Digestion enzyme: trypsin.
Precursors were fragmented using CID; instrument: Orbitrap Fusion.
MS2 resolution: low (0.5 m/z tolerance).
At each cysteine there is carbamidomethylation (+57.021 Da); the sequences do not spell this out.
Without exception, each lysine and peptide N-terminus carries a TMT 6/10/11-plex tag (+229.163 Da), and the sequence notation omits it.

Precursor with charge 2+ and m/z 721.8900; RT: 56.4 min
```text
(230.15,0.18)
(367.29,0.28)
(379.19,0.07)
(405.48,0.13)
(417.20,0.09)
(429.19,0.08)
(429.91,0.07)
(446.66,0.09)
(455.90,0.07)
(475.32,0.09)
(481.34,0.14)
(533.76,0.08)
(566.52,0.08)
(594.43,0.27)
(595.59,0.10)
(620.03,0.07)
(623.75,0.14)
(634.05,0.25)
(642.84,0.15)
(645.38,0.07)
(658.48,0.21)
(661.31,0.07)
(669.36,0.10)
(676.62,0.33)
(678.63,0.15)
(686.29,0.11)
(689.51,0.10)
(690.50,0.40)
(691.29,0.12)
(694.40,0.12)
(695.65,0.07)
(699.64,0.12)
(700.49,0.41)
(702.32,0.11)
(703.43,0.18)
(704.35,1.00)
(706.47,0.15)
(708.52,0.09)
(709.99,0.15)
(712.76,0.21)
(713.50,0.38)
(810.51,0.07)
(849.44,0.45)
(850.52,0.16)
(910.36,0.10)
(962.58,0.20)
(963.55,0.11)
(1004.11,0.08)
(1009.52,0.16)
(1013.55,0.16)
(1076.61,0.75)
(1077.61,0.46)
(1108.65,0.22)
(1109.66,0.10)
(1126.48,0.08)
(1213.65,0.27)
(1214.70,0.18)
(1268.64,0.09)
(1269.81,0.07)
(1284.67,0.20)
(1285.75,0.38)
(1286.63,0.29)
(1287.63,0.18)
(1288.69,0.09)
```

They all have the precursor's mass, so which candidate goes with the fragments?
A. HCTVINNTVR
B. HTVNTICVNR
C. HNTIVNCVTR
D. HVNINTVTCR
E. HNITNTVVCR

Candidate E, HNITNTVVCR. How many b and y ions match? 3 for A, 4 for B, 6 for C, 4 for D and 15 for E.

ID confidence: 99%
Explained peaks: 367.29 = b1; 405.48 = b5^2; 417.20 = y3-NH3; 455.90 = b6^2; 481.34 = b2; 566.52 = a3; 594.43 = b3; 595.59 = b3 iso1; 849.44 = y7; 850.52 = y7 iso1; 962.58 = y8; 963.55 = y8 iso1; 1009.52 = b7; 1076.61 = y9; 1077.61 = y9 iso1; 1108.65 = b8; 1109.66 = b8 iso1; 1268.64 = b9; 1269.81 = b9 iso1